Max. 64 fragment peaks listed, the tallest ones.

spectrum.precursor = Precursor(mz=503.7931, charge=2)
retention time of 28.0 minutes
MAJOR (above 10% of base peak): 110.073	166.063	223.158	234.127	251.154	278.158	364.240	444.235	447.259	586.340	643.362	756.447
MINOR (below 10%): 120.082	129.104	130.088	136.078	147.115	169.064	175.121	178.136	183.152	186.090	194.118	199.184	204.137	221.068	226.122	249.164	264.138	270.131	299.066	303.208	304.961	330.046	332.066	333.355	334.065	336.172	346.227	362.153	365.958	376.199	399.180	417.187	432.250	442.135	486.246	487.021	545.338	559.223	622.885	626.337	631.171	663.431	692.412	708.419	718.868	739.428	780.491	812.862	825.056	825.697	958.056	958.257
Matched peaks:
175.121  y(1)
376.199  y(4)
586.340  y(6)
643.362  y(7)
756.447  y(8)
447.259  y(9)(2+)
251.154  b(2)
364.240  b(3)
626.337  y(7)-NH3
346.227  b(3)-H2O
223.158  a(2)
110.073  immonium H
Putative peptide: LHLGPIGSGR
Posterior probability: 0.99
PTMs: none | Elemental formula: C44H75N15O12 | Calculated mass: 1005.5720 Da | Intensity explained: 60% | Bonds covered: 6 of 9 | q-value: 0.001 | Protein match: Uncharacterized protein, isoform G (Dmel\CG12065, A0A6H2EDG9) | Residues: 614-623 | Species: Drosophila melanogaster | Neutral mass: 1005.572 Da | Residues the ladder does not order: P5-I6, G7-G9

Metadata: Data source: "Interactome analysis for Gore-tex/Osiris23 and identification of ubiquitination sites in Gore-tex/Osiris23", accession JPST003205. Source organism: Drosophila melanogaster. S2 cells transfected with HA- or Flag-tagged Gox; RIPA lysis; immunoprecipitation with antibody magnetic beads; digestion; nanoLC C18 with LTQ-Orbitrap Velos Pro (CID, experiment 1) or Orbitrap Eclipse with Aurora column (HCD, experiments 2-3), data-dependent. Experimental condition: strain: Schneider 2 (S2) cells; material: cultured cells; medium: Sf-900II serum-free medium. Protease used: trypsin.